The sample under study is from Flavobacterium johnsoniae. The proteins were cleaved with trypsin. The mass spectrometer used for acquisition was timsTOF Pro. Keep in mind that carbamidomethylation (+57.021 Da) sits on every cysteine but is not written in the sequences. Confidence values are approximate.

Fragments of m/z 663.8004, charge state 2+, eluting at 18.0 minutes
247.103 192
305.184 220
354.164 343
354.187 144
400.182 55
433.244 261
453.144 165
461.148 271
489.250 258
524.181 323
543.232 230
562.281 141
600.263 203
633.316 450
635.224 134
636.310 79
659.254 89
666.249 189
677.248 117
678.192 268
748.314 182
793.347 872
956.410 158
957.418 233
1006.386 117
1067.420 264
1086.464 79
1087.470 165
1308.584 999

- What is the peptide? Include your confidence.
  1. QLEYCAEQASK (0.99)

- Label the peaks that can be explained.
  305.184,y3
354.164,b3-NH3
400.182,internal AEQA
433.244,y4
453.144,internal EYC
524.181,internal EYCA
543.232,y9^2
562.281,y5
633.316,y6
677.248,b5-NH3
793.347,y7
956.410,y8

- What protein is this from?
  Unsaturated chondroitin disaccharide hydrolase (SAMN05444388_105152, A0A1M5NWK1), residues 52 to 62.

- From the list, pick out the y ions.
  y3, y4, y5, y6, y7, y8 and y9.